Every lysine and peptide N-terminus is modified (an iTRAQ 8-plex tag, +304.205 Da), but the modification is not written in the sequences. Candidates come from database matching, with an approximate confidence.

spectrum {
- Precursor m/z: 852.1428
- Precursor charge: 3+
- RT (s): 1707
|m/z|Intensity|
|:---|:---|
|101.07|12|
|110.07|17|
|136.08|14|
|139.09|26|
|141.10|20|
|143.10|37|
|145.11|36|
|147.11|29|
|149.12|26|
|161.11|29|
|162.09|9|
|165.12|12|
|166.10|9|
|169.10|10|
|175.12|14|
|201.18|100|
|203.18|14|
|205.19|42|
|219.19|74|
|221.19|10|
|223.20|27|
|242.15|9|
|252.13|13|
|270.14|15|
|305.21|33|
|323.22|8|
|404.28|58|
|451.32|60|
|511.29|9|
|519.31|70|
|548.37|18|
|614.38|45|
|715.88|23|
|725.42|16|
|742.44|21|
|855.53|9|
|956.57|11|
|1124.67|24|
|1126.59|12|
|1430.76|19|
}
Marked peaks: 101.07 imm(Q) | 136.08 imm(Y) | 252.13 int PAT-H2O | 270.14 int PAT | 305.21 intact tag | 404.28 b1 | 451.32 y1 | 511.29 int PATLQ | 519.31 b2 | 614.38 y2 | 715.88 b10²⁺ | 725.42 y3-NH3 | 742.44 y3 | 855.53 y4 | 956.57 y5 | 1124.67 y7 | 1430.76 b10
Candidate: VN(deam)GRPLEMVEPATLQYK
Assignment confidence: 98%
Close rivals: nothing close
Molecular formula: C100[13C]14H188N28[15N]2O33S; Monoisotopic mass: 2553.4086 Da; Matched intensity: 43%; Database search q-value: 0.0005; Organism: Acanthochromis polyacanthus; Stretches of unproven order: G3-E10, P11-A12

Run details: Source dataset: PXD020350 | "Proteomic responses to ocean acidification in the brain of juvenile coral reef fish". Sample species: Acanthochromis polyacanthus. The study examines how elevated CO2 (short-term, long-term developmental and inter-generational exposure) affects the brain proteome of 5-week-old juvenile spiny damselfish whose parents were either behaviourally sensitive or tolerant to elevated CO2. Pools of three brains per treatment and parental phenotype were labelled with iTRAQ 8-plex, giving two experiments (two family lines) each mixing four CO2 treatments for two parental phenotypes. Sample conditions: material: whole brain; time: juvenile, 5 weeks old; extract: protein, tryptic peptides, SCX fractionated; mixed channels: control and elevated CO2 (short-term, long-term, inter-generational) for sensitive and tolerant parental phenotypes. The proteins were cleaved with trypsin. Instrument = Q Exactive HF.